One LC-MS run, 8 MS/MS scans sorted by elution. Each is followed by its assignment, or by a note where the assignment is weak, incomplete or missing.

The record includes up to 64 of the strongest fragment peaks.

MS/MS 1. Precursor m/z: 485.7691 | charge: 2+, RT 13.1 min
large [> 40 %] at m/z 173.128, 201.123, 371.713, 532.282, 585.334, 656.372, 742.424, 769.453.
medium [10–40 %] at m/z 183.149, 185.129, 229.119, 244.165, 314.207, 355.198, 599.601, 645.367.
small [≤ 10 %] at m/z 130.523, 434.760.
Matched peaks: y5 = 532.28, y6 = 645.37, y7 = 742.42, y7 2+ = 371.71, b2 = 229.12, a2 = 201.12
Best hit: LDPIGNSVR (fairly high)
Theoretical neutral mass: 969.5243 Da
Looks chimeric with: SLIAGGVQPK/2 at m/z 485.29, with y2 = 244.17, b3 = 314.21, y6 = 585.33, y7 = 656.37, y8 = 769.45

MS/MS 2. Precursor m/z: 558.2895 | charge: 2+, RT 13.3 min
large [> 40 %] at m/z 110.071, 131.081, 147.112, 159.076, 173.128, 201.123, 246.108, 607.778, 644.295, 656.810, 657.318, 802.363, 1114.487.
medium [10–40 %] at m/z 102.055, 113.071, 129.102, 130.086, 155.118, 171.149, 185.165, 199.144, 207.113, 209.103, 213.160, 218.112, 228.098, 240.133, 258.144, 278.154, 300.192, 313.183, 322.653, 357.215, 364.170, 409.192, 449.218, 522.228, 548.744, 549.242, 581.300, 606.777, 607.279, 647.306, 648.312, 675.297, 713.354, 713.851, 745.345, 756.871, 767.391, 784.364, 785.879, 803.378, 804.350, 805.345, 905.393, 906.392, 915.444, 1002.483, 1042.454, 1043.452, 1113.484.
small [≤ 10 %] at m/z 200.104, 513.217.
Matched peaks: y5 = 644.30, y5 2+ = 322.65, y6 = 745.35, y7 = 802.36, y8 = 915.44, y9 = 1002.48, b2 = 201.12, y6-H2O 2+ = 364.17, y7-H2O = 784.36, y8-H2O 2+ = 449.22, a2 = 173.13, int. SIG-H2O = 240.13, int. SIG = 258.14, immonium E = 102.06
Best hit: LSIGTPEENR (fairly high)
Theoretical neutral mass: 1114.5619 Da
Looks chimeric with: TGSLVVAHTEHEMMK/3 at m/z 557.27, with y1 = 147.11, b2 = 159.08, b3 = 246.11, y2 = 278.15, y3 = 409.19, y5 = 675.30, y9 = 1113.48

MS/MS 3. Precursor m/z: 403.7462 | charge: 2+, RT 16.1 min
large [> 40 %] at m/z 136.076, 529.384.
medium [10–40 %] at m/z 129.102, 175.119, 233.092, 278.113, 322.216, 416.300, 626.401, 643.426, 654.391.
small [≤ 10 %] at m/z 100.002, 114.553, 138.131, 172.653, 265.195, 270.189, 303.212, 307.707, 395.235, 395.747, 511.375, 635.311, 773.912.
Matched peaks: no assignments
Best hit: unknown

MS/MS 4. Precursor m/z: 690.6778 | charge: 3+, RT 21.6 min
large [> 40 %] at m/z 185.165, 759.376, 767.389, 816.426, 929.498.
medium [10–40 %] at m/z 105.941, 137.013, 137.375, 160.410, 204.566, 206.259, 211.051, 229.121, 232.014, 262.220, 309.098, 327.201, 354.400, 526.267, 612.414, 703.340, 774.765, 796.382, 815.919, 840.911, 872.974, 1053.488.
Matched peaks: no assignments
Best hit: not identified

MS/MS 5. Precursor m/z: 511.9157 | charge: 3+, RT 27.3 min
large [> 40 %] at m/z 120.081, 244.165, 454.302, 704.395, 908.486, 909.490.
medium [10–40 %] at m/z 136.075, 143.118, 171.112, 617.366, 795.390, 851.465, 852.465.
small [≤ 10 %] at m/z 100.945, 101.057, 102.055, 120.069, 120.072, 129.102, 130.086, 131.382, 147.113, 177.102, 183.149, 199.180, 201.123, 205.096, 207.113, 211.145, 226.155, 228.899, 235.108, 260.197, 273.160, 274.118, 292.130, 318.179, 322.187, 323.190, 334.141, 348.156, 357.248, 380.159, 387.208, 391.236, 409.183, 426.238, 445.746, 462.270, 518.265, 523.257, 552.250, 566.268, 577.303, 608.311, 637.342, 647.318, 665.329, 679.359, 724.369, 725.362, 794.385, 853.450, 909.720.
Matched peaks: y1 = 147.11, y2 = 260.20, y3 = 391.24, y4 = 462.27, y5 = 577.30, y6 = 724.37, b4 = 518.27, y1-H2O = 129.10, y1-NH3 = 130.09, int. FDA = 334.14, immonium E = 102.06, immonium F = 120.08, immonium Y = 136.08
Best hit: M(ox)KELYEFDAMIK (fairly high)
Theoretical neutral mass: 1532.7255 Da
Looks chimeric with: LGFSYPLPK/2 at m/z 511.29, with b2 = 171.11, y2 = 244.17, b3 = 318.18, y3 = 357.25, y4 = 454.30, y5 = 617.37, b6 = 665.33, y6 = 704.40, y7 = 851.47, y8 = 908.49

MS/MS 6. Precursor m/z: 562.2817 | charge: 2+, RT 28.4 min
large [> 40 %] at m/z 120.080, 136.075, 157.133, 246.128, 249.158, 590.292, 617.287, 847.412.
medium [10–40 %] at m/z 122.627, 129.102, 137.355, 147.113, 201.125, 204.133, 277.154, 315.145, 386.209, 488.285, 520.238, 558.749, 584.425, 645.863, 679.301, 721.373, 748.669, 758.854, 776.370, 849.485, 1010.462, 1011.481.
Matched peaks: y1 = 147.11, y4 = 590.29, y5 = 776.37, y6 = 847.41, y7 = 1010.46, b2 = 277.15, y1-H2O = 129.10, y3-H2O = 386.21, a2 = 249.16, int. WQ = 315.15, immonium Y = 136.08
Best hit: IYAWWQEK (fairly high)
Theoretical neutral mass: 1122.5498 Da

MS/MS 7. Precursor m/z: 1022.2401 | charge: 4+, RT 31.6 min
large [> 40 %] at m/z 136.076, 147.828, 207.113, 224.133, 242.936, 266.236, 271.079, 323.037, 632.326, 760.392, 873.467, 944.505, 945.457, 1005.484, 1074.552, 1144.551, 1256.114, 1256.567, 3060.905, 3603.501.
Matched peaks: y6 = 632.33, y7 = 760.39, y8 = 873.47, y9 = 944.51, b22 2+ = 1256.11, a2 = 207.11, immonium Y = 136.08
Best hit: YAFEDVVHPETGEIMAHKDEVITSDQAEAIQEAGVEK (low)

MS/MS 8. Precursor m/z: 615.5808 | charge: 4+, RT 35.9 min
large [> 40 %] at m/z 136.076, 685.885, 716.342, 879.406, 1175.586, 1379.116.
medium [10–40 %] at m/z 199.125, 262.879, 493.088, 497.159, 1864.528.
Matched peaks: y6 = 716.34, y7 = 879.41, b15 2+ = 685.89, immonium Y = 136.08
Best hit: KVGTALLDKVGGSSGPLYGSFFMK (low)

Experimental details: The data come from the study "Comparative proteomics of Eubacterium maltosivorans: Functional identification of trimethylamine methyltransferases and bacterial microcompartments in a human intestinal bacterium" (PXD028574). Origin (species): Eubacterium maltosivorans. Sample conditions: material: cells; medium: basal medium with 2.5 g/L peptone and 2.5 g/L yeast extract; time: late exponential phase. Proteins were cut into peptides with trypsin. Mass spectrometer Orbitrap Exploris 480, fragmentation HCD.